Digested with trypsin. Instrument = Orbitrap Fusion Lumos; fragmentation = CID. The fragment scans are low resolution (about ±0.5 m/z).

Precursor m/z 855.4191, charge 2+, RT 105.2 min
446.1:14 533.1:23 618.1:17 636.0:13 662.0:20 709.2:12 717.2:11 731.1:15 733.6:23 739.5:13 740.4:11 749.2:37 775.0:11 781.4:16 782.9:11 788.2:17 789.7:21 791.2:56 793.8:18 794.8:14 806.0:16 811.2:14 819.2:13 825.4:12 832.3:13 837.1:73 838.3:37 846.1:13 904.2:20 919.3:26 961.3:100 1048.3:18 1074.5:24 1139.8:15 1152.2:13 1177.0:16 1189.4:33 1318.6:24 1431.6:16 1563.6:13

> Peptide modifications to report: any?
No, none to report.

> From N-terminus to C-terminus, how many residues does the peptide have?
Peptide length = 15 residues.

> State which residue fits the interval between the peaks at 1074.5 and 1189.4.
Gap: 114.9 | Match: aspartate (D) | Residue mass: 115.0

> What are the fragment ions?
- 446.1: y4
- 533.1: y5 +S
- 791.2: y7 +EE
- 904.2: y8 +L
- 961.3: y9 +G
- 1074.5: y10 +L
- 1189.4: y11 +D
- 1431.6: y13 +LE
- 789.7: y14(2+) +F
- 636.0: b5
- 749.2: b6 +L
- 919.3: b8 +GL
- 1048.3: b9 +E
- 1563.6: b14
- 618.1: b5-18
- 731.1: b6-18
- 788.2: b7-18
- 846.1: prec-18(2+)

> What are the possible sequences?
MFLEDLGLEESGLEK
Match confidence: 99%

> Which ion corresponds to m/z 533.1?
The ion observed at m/z 533.1 is y5. It represents the last 5 residues (SGLEK), charge 1+.

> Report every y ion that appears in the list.
y4, y5, y7, y8, y9, y10, y11, y13 and y14.

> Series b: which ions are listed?
b5, b6, b8, b9 and b14.